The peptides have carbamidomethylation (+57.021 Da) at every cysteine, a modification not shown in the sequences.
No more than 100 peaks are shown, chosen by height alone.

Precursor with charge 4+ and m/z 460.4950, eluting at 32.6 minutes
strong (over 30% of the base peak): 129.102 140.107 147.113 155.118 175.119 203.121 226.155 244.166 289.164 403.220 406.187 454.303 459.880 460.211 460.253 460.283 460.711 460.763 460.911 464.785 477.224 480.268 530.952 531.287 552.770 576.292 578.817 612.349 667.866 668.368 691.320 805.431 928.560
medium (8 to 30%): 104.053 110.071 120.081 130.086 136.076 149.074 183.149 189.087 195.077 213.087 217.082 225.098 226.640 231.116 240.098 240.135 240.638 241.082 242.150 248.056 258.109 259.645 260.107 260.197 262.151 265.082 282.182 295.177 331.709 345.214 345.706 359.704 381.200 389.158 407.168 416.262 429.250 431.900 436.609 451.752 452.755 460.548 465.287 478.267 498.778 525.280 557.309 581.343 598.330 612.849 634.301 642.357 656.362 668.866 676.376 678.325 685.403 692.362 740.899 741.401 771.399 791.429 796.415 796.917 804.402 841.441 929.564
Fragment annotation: 147.11 is y1, 244.17 is y2, 416.26 is y6++, 928.56 is y7, 464.79 is y7++, 612.35 is y10++, 676.38 is y11++, 740.90 is y12++, 231.12 is b2, 129.10 is y1-H2O, 130.09 is y1-NH3, 226.16 is y2-H2O, 242.15 is y4-NH3++, 667.87 is y11-NH3++, 796.42 is y13-NH3++, 203.12 is a2, 429.25 is int PK[Propionyl]F, 460.25 is int K[Propionyl]FQ, 557.31 is int PK[Propionyl]FQ, 685.40 is int PK[Propionyl]FQK, 104.05 is immonium M, 110.07 is immonium H, 120.08 is immonium F, 465.29 is y7++ 13C, 612.85 is y10++ 13C, 668.37 is y11-NH3++ 13C, 668.87 is y11-NH3++ 13C2, 741.40 is y12++ 13C, 796.92 is y13-NH3++ 13C, 929.56 is y7 13C
Potential peptides:
  VMQEQGTHPK[Propionyl]FQKPK, probable, 85%
Modifications: propionylation on K10
Molecular formula: C82H131N23O23S
Explained intensity: 34%
Protein: Myosin-9 (MYH9, P35579)

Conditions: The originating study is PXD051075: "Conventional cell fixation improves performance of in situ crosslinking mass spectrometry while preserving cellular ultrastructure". Species in the dataset: Escherichia coli and Homo sapiens. Experimental condition: strain: A549; material: cells; treatment: 4% formaldehyde fixation; dose: 1 mM labeling reagent; time: 30 min labeling; medium: Ham's F-12K with 10% FBS. Enzymatic digestion was performed using trypsin. Data were collected with HCD fragmentation on Orbitrap Eclipse.